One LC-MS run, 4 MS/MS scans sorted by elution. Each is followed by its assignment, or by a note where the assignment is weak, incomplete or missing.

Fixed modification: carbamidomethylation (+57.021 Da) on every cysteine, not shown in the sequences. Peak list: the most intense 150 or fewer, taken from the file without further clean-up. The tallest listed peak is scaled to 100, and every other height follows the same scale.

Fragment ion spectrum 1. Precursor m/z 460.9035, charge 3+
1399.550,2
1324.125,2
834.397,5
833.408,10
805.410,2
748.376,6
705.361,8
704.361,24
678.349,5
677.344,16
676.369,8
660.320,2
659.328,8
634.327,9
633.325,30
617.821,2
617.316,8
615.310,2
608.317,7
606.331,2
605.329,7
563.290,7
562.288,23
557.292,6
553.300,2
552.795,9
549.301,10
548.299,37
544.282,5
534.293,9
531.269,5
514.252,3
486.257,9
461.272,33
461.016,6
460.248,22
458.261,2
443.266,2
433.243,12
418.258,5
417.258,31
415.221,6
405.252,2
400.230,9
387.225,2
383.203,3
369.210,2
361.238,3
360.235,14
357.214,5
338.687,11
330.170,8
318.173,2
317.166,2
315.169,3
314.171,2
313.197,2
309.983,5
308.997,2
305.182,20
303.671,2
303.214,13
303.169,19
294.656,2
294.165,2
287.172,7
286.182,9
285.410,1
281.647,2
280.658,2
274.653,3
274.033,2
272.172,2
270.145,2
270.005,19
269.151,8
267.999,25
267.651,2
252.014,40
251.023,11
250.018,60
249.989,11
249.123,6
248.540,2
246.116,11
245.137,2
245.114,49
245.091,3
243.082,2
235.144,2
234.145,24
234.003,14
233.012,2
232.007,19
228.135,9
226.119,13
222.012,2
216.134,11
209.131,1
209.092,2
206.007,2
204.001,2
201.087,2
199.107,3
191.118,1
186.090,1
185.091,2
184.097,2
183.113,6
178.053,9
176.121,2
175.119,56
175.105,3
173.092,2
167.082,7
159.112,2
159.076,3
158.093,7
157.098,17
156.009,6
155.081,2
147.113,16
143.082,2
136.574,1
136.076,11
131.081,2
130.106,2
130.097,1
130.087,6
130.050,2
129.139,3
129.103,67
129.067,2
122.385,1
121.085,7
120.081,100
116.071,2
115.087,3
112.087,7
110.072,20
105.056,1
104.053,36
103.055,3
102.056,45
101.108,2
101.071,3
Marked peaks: 175.12 y1 +R; 303.21 y2 +K; 360.24 y3 +G; 417.26 y4 +G; 209.13 y4++; 548.30 y5 +M; 274.65 y5++; 605.33 y6 +G; 303.17 y6++; 557.29 y11++; 833.41 b8; 158.09 y1-NH3; 286.18 y2-NH3; 400.23 y4-NH3; 531.27 y5-NH3; 294.66 y6-NH3++; 615.31 b5-NH3; 805.41 a8; 101.07 imm(Q); 101.11 imm(K); 104.05 imm(M); 110.07 imm(H); 112.09 imm(R-NH3); 105.06 imm(M) isotope; 176.12 y1 isotope; 303.67 y6++ isotope; 361.24 y3 isotope; 418.26 y4 isotope; 549.30 y5 isotope; 606.33 y6 isotope
Candidate sequences:
* (pyro)-QRNLHSGGMGGKR	98%
Mods: cyclisation to pyroglutamate on the N-terminus
Molecular formula: C55H93N23O17S
Calculated mass: 1379.6840 Da
Bond coverage: 7 of 12

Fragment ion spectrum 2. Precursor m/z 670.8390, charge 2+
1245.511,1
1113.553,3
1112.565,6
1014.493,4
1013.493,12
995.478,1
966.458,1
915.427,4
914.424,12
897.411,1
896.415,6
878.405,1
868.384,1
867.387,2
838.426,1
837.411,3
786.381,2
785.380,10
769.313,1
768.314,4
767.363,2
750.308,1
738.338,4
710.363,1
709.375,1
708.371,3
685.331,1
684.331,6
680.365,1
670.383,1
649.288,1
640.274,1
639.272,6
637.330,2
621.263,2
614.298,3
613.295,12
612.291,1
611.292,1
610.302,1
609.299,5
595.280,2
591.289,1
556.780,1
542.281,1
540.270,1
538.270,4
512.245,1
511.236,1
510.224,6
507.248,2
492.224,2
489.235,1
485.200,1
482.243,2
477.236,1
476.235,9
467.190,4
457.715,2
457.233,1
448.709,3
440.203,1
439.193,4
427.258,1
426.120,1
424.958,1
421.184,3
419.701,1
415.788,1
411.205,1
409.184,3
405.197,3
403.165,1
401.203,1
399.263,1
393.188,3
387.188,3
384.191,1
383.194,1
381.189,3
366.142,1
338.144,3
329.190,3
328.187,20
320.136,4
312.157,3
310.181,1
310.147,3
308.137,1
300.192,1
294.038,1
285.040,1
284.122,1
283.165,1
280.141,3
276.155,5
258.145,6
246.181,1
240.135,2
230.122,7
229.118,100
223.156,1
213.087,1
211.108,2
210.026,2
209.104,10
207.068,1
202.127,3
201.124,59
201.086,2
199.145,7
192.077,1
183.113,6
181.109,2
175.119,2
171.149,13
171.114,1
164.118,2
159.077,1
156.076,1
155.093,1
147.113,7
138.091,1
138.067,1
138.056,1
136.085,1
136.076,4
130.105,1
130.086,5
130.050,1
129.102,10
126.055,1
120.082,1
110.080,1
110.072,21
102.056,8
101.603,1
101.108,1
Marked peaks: 147.11 y1 +K; 276.16 y2 +E; 405.20 y3 +E; 476.24 y4 +A; 613.30 y5 +H; 684.33 y6 +A; 785.38 y7 +T; 914.42 y8 +E; 457.72 y8++; 1013.49 y9 +V; 507.25 y9++; 1112.57 y10 +V; 556.78 y10++; 229.12 b2 +VE; 328.19 b3 +V; 427.26 b4 +V; 129.10 y1-H2O; 130.09 y1-NH3; 258.15 y2-H2O; 387.19 y3-H2O; 595.28 y5-H2O; 767.36 y7-H2O; 384.19 y7-H2O++; 896.42 y8-H2O; 448.71 y8-H2O++; 995.48 y9-H2O; 211.11 b2-H2O; 201.12 a2; 300.19 a3; 399.26 a4; 171.15 int(VV-CO); 181.11 int(AH-CO); 199.15 int(VV); 201.09 int(AE); 209.10 int(AH); 280.14 int(AHA); 320.14 int(HAE-H2O); 338.14 int(HAE); 381.19 int(TAHA); 401.20 int(VETA); 409.18 int(AHAE); 439.19 int(ETAH); 457.23 int(EVVE); 467.19 int(HAEE); 101.11 imm(K); 102.06 imm(E); 110.07 imm(H); 130.11 y1-H2O isotope; 202.13 a2 isotope; 230.12 b2 isotope; 329.19 b3 isotope; 477.24 y4 isotope; 614.30 y5 isotope; 685.33 y6 isotope; 786.38 y7 isotope; 897.41 y8-H2O isotope; 915.43 y8 isotope; 1014.49 y9 isotope
Candidate sequences:
* VEVVETAHAEEK	99%
Mods: none
Molecular formula: C57H93N15O22
Calculated mass: 1339.6620 Da
Bond coverage: 10 of 11

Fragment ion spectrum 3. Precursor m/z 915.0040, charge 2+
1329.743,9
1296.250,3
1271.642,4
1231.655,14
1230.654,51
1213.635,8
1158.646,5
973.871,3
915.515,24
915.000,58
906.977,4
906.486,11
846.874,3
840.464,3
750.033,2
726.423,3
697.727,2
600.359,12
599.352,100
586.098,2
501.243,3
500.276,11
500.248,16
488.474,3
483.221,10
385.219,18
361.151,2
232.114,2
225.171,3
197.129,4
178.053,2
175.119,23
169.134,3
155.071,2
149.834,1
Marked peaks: 175.12 y1 +R; 599.35 y5; 1329.74 y11; 385.22 b3 +RID; 500.25 b4 +D; 726.42 b6 +IL; 840.46 b7 +N; 1230.65 b10 +KFD; 483.22 b4-NH3; 1213.64 b10-NH3; 906.49 p-NH3++; 915.00 p++; 169.13 int(PV-CO); 197.13 int(PV); 600.36 y5 isotope; 1231.66 b10 isotope
Candidate sequences:
* RIDDILNKFDPVVER	90%
Mods: none
Molecular formula: C81H133N23O25
Calculated mass: 1827.9843 Da
Bond coverage: 6 of 14

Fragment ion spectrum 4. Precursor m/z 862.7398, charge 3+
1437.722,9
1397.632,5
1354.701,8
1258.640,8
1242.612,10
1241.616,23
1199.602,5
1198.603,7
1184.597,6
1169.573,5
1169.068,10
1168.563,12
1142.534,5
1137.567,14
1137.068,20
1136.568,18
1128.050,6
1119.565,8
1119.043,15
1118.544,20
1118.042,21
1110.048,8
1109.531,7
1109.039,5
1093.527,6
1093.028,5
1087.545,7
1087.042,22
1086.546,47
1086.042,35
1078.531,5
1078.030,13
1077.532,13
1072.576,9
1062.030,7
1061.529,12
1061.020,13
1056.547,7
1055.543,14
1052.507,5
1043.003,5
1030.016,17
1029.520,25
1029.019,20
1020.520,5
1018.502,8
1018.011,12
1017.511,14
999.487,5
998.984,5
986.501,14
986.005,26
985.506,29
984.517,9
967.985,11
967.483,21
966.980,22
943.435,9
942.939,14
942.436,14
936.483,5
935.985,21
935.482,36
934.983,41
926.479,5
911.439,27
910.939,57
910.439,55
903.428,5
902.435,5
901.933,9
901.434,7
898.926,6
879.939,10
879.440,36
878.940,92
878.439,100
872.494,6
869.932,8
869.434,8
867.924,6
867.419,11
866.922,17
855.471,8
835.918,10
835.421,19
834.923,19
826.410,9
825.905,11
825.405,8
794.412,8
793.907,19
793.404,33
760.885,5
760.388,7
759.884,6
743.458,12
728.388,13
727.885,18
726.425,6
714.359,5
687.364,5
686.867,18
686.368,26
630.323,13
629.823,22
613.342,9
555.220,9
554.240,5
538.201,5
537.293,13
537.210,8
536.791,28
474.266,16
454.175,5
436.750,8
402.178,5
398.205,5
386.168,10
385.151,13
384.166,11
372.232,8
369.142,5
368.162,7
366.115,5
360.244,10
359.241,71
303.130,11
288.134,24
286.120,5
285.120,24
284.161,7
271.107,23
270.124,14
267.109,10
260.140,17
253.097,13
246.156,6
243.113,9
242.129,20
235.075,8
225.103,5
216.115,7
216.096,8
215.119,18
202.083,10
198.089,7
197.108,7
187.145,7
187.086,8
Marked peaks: 246.16 y2 +AR; 359.24 y3 +I; 474.27 y4 +D; 743.46 y6 +IR; 372.23 y6++; 872.49 y7 +E; 436.75 y7++; 1072.58 y9 +AE; 536.79 y9++; 1258.64 y11 +GE; 629.82 y11++; 686.37 y12++ +L; 759.88 y13++ +M(ox); 825.41 y14++ +M; 898.93 y15++ +M(ox); 942.44 y16++ +S; 998.98 y17++ +I; 1093.03 y19++ +ST; 288.13 b2 +WT; 402.18 b3 +N; 613.34 y5-NH3; 726.43 y6-NH3; 855.47 y7-NH3; 984.52 y8-NH3; 1055.54 y9-NH3; 1184.60 y10-NH3; 1241.62 y11-NH3; 1354.70 y12-NH3; 727.89 y13-CH4SO++; 793.40 y14-CH4SO++; 866.92 y15-CH4SO++; 910.44 y16-CH4SO++; 966.98 y17-CH4SO++; 1061.02 y19-CH4SO++; 270.12 b2-H2O; 384.17 b3-H2O; 385.15 b3-NH3; 260.14 a2; 285.12 int(TNS-H2O); 303.13 int(TNS); 366.12 int(SM(ox)M); 360.24 y3 isotope; 537.29 y9++ isotope; 630.32 y11++ isotope; 686.87 y12++ isotope; 687.36 y12++ 2nd isotope; 728.39 y13-CH4SO++ isotope; 760.39 y13++ isotope; 760.89 y13++ 2nd isotope; 793.91 y14-CH4SO++ isotope; 794.41 y14-CH4SO++ 2nd isotope; 825.91 y14++ isotope; 826.41 y14++ 2nd isotope; 867.42 y15-CH4SO++ isotope; 867.92 y15-CH4SO++ 2nd isotope; 910.94 y16-CH4SO++ isotope; 911.44 y16-CH4SO++ 2nd isotope; 942.94 y16++ isotope; 943.44 y16++ 2nd isotope; 967.48 y17-CH4SO++ isotope; 967.99 y17-CH4SO++ 2nd isotope; 999.49 y17++ isotope; 1056.55 y9-NH3 isotope; 1061.53 y19-CH4SO++ isotope; 1062.03 y19-CH4SO++ 2nd isotope; 1093.53 y19++ isotope; 1242.61 y11-NH3 isotope
Candidate sequences:
* WTNSTISM(ox)MM(ox)LGEAEEIRDIAR	75%
* WTNSTISM(ox)M(ox)MLGEAEEIRDIAR	15%
* WTNSTISMM(ox)M(ox)LGEAEEIRDIAR	5%

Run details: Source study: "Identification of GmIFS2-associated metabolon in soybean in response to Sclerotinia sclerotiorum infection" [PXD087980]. Taxonomy: Glycine max. Recorded for this sample: strain: Williams 82; material: stem; genotype: GmIFS2-YFP transgenic; treatment: Sclerotinia sclerotiorum infection; extract: anti-GFP co-immunoprecipitation. Cleavage enzyme: trypsin. The instrument used was Q Exactive.